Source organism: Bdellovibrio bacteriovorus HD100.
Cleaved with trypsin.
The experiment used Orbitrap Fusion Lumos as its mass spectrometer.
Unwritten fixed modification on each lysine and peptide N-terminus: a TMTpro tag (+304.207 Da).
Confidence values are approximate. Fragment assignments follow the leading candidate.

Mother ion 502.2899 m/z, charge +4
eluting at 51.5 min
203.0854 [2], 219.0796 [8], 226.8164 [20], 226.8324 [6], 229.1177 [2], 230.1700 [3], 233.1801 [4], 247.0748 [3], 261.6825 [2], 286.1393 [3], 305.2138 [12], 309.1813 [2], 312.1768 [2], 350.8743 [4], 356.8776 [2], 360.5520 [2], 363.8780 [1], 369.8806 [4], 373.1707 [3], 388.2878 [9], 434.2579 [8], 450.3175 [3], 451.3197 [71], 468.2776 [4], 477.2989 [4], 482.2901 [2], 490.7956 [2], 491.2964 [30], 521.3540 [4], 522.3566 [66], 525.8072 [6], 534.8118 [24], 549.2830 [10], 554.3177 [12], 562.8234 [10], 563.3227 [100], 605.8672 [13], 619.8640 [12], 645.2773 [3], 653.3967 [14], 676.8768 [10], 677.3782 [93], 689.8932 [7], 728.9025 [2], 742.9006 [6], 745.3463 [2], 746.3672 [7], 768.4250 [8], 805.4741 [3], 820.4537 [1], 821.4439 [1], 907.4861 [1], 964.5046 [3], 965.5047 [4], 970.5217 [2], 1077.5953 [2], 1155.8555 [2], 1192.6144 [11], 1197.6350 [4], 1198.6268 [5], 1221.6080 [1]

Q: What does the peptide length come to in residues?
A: 10 residues.

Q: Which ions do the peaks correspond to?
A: [(203.0854, "MA internal"), (219.0796, "DM-CO internal"), (229.1177, "ID internal"), (247.0748, "DM internal"), (261.6825, "y2++"), (286.1393, "GID internal"), (305.2138, "cleaved tag"), (373.1707, "SGID internal"), (434.2579, "b1"), (451.3197, "y1"), (482.2901, "b3-H2O++"), (491.2964, "b3++"), (522.3566, "y2"), (525.8072, "b4-H2O++"), (534.8118, "b4++"), (549.2830, "b2"), (554.3177, "b5-H2O++"), (563.3227, "b5++"), (619.8640, "b6++"), (653.3967, "y3"), (677.3782, "b7++"), (742.9006, "b8++"), (768.4250, "y4")]

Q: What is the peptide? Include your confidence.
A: {"EDKSGIDMAK": 0.99}

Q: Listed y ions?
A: y1, y2, y3 and y4.

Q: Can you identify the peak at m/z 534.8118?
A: What appears at m/z 534.8118 is b4++, namely the first 4 residues (EDKS), charge 2+.

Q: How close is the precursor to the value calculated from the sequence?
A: Calculated m/z 502.2907 implies an error of -1.5 ppm.

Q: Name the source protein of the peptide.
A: Large ribosomal subunit protein uL18 (rplR, Q6MJ28), residues 67 to 76.